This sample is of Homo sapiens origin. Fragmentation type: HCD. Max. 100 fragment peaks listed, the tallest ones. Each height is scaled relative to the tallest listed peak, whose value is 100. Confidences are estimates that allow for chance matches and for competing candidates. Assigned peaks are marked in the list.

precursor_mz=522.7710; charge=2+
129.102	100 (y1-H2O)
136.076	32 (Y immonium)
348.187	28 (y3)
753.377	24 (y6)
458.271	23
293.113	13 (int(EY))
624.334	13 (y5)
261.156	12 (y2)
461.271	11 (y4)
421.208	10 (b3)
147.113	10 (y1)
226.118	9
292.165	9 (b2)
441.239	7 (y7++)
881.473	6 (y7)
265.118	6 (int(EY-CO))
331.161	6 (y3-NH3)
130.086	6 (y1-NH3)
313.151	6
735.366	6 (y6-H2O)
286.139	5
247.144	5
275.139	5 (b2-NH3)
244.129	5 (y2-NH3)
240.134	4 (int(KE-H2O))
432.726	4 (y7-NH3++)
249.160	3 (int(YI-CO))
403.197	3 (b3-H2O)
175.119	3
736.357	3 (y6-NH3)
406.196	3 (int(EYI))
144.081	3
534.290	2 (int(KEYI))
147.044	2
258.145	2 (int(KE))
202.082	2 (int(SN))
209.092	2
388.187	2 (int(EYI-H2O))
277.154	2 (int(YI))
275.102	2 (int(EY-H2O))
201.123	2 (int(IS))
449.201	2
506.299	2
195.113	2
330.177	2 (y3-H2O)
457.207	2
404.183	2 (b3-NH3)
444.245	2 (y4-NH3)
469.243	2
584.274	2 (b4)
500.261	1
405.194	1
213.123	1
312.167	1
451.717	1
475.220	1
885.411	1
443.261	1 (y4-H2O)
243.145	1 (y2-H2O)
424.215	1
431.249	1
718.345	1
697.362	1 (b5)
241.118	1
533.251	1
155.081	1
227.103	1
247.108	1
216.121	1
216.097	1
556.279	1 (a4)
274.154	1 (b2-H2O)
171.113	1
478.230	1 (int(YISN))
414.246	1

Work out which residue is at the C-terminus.
Lysine, K.

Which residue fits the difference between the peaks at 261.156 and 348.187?
The gap amounts to 87.031; the matching residue is serine (S) at residue mass 87.032.

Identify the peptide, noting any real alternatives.
YKEYISNK - very strong

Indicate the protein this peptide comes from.
Nucleolar transcription factor 1 (UBTF, P17480), residues 645 to 652.

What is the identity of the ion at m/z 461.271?
The ion at m/z 461.271 is y4, corresponding to the last 4 residues (ISNK), charge 1+.